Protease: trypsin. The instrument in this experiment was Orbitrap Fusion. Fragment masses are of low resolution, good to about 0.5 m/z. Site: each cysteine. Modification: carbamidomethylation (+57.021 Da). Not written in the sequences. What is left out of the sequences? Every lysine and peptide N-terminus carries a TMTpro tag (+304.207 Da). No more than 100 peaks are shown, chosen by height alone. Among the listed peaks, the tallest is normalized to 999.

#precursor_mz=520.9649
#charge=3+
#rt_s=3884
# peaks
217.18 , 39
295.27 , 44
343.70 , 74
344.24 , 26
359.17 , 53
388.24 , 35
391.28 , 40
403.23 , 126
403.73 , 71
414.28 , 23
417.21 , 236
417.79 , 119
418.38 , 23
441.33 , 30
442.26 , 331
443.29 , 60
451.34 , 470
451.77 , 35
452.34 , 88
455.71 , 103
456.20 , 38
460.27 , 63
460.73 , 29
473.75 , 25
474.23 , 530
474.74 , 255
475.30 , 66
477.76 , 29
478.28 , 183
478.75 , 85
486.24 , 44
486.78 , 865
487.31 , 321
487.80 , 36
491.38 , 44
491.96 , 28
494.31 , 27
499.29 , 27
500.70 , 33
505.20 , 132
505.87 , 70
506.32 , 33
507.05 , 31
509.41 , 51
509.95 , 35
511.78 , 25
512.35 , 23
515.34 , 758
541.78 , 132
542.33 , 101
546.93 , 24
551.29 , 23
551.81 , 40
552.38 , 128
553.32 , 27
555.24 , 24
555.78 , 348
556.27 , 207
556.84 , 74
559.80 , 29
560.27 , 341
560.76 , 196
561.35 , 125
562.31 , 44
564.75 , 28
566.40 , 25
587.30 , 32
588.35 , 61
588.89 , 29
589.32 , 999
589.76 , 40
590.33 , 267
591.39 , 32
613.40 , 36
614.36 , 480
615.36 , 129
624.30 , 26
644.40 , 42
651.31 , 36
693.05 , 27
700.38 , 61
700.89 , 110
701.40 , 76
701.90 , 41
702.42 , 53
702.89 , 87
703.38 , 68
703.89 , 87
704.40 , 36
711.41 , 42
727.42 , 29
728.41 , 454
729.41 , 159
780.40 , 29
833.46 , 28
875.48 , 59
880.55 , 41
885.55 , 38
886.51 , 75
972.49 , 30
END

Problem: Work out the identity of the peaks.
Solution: y1 (451.34), y2 (614.36), y3 (728.41), y4 (875.48), y5 (972.49), y5++ (486.78), y6++ (560.27), b1 (442.26), b2 (589.32), b4 (833.46), b4++ (417.21), b5++ (474.23), b6++ (555.78), a1 (414.28), precursor-H2O+++ (515.34), b1 iso1 (443.29), y2 iso1 (615.36), y3 iso1 (729.41)

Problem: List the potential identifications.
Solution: HFPFNYK
Conf.: 0.99

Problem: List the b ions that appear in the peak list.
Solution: b1, b2, b4, b5 and b6.